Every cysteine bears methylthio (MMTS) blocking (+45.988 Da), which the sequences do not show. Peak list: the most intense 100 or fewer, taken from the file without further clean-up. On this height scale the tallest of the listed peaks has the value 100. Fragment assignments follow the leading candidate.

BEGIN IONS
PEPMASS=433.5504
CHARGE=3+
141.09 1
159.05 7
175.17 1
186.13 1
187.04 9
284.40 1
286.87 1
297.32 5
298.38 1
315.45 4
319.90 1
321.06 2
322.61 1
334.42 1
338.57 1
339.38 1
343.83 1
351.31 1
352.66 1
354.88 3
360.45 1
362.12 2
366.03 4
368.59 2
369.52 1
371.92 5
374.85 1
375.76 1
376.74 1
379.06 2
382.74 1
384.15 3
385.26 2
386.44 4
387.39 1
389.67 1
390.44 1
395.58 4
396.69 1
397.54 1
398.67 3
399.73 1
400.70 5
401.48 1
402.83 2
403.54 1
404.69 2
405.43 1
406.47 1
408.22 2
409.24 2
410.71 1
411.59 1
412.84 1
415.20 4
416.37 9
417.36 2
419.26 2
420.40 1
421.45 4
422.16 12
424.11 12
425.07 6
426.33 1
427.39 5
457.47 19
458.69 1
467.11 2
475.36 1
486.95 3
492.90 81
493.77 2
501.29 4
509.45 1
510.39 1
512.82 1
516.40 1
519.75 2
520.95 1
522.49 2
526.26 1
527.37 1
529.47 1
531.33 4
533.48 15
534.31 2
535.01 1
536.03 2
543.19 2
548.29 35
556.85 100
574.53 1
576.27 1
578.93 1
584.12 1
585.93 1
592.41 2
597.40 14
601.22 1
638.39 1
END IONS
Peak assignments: 384.15 = y6^2+, 457.47 = y7^2+ +F, 492.90 = y8^2+ +A, 556.85 = y9^2+ +Q, 187.04 = b2 +DA, 315.45 = b3 +Q, 386.44 = b4 +A, 533.48 = b5 +F, 297.32 = b3-H2O, 387.39 = b4 iso1, 534.31 = b5 iso1
Rank 1: DAQAFQDTFKK (confidence 99%)
Modified residues: none; Theoretical neutral mass: 1297.6303 Da; Precursor mass error: -0.7 ppm; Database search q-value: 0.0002; Protein match: Aubergine-like protein (BEMITA_LOCUS6765, A0A7S5HGM6); Location: 320-330; Order not shown by the fragments: D1-A2, Q6-K11

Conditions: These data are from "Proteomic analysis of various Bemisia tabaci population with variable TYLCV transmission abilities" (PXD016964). organism=Bemisia tabaci. Sample details: material: whole adult insects; medium: cotton seedlings. The peptides come from proteins digested with trypsin. Run on LTQ Orbitrap Velos. Low-resolution MS/MS; allow 0.5 m/z on fragment masses.